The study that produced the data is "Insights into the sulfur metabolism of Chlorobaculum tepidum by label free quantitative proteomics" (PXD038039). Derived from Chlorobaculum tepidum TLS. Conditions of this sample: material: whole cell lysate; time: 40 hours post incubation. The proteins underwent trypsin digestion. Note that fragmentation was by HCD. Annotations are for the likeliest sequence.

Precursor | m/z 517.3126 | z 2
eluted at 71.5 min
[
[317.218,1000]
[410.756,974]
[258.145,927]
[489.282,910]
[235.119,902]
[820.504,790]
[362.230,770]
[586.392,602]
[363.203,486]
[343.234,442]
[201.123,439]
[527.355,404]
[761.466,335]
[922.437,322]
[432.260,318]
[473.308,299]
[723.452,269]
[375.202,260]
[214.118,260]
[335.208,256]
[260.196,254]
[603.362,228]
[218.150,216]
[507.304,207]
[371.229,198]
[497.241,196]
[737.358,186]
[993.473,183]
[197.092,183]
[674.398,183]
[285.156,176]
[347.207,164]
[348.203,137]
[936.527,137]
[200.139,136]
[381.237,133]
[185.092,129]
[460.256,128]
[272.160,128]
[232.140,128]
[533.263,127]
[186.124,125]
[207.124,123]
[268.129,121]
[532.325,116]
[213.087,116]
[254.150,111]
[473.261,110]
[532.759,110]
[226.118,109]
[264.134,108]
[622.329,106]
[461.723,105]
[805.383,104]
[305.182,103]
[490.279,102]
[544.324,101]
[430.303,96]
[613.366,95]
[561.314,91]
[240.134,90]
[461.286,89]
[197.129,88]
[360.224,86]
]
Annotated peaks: 186.124 is a2, 197.092 is b2-NH3, 200.139 is y2-H2O, 201.123 is y2-NH3, 214.118 is b2, 218.150 is y2, 272.160 is y3-NH3, 348.203 is internal PHI, 360.224 is y4, 362.230 is y7^2+, 410.756 is y8^2+, 461.286 is internal PHIL, 473.308 is y5, 532.325 is internal PHILA, 561.314 is b5, 586.392 is y6, 603.362 is internal PHILAA, 674.398 is b6, 723.452 is y7, 820.504 is y8
Top candidate: VNPHILAAAK
Confidence in the match: 99%
Chemical formula: C47H80N14O12 | Monoisotopic mass: 1032.6080 Da | Precursor error: +2.5 ppm | Protein: Histidinol dehydrogenase (hisD, Q8KEY6) | Taxon: Chlorobaculum tepidum